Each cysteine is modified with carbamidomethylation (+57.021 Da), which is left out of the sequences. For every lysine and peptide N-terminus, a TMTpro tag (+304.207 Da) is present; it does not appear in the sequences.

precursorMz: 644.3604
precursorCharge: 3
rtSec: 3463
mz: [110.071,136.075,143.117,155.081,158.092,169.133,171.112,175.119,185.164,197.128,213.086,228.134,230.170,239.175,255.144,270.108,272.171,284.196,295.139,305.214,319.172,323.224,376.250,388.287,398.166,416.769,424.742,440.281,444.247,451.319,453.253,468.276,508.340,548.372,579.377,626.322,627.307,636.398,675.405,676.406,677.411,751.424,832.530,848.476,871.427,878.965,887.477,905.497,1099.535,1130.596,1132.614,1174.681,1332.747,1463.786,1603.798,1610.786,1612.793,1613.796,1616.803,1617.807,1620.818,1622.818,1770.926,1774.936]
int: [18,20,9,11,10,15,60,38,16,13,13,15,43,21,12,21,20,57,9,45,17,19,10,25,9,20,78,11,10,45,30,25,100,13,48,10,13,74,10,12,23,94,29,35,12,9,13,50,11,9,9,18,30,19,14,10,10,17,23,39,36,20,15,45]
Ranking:
1. YMGTGGIDQKPR, probability 99%
Precursor mass error: +0.1 ppm
Intensity explained: 20%
Bond coverage: 7 of 11
Source protein: Cell surface hyaluronidase (Cemip2, Q5FWI3)
Residues: 847-858
Organism: Mus musculus
Precursor neutral mass: 1930.059 Da
Stretches of unproven order: G3-T4, I7-D8, Q9-K10
Fragment annotation: 136.075 immonium Y, 158.092 y1-NH3, 175.119 y1, 255.144 y2-NH3, 272.171 y2, 305.214 intact tag, 416.769 y4²⁺, 440.281 a1, 468.276 b1, 832.530 y4, 871.427 b6, 1099.535 b8, 1174.681 y8, 1332.747 y10, 1463.786 y11

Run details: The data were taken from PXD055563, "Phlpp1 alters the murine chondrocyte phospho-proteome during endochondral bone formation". Sample from Mus musculus. Experimental condition: material: chondrocytes; extract: total protein (unenriched); fraction: 11. Proteins were cut into peptides with trypsin. The instrument was Orbitrap Fusion Lumos.